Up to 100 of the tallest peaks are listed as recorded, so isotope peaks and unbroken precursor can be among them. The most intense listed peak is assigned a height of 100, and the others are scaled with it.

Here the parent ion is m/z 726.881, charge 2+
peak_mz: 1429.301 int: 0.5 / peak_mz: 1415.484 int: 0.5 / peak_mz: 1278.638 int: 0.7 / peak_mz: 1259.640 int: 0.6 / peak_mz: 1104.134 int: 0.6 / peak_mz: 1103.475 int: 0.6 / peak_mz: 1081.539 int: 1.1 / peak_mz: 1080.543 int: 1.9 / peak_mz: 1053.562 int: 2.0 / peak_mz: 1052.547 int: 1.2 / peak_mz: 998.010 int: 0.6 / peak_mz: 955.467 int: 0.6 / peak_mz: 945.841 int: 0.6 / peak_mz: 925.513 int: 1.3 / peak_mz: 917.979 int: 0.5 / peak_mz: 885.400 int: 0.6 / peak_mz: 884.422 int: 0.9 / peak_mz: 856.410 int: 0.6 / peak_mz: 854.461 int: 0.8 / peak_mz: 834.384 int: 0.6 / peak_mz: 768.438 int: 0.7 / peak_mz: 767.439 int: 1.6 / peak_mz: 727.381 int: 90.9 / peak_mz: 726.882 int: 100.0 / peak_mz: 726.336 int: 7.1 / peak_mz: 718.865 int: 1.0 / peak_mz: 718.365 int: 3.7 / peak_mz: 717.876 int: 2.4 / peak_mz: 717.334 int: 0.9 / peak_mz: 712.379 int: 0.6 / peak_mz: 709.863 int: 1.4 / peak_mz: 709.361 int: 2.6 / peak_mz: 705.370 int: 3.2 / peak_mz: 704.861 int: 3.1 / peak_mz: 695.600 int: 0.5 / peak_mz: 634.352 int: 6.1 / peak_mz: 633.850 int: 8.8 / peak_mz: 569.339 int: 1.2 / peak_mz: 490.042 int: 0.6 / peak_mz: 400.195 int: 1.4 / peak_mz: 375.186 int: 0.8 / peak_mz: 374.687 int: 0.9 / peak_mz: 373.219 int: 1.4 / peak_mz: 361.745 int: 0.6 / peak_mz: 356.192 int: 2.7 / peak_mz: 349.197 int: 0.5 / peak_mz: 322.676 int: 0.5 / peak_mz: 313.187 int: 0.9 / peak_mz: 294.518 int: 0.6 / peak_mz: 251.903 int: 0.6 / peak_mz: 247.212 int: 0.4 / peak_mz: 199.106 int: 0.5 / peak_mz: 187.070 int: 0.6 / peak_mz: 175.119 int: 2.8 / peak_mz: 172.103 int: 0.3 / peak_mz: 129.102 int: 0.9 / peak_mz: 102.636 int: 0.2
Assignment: GEGRQASPTPVPTR, high
Formula: C60H101N21O21
Calculated mass: 1451.7481 Da
Explained intensity: 87%
Measured neutral mass: 1451.747 Da
Fragment assignments: y(1)+ at 175.119; b(2)+ at 187.070; int. PT at 199.106; y(3)-NH3+ at 356.192; y(3)+ at 373.219; b(4)+ at 400.195; y(5)+ at 569.339; y(12)++ at 633.850; y(12)++ 13C at 634.352; prec-H2O++ at 717.876; prec-NH3++ at 718.365; prec-NH3++ 13C at 718.865; prec++ at 726.882; prec++ 13C at 727.381; y(7)+ at 767.439; y(7)+ 13C at 768.438; y(8)+ at 854.461; b(9)+ at 884.422; y(9)+ at 925.513; a(11)+ at 1052.547; y(10)+ at 1053.562; b(11)+ at 1080.543; b(11)+ 13C at 1081.539; b(13)+ at 1278.638

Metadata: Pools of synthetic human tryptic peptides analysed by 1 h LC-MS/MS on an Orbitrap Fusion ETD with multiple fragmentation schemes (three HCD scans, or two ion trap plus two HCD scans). The sample: run type: standard. MS2 fragmentation method: HCD. Origin: chemical peptide synthesis.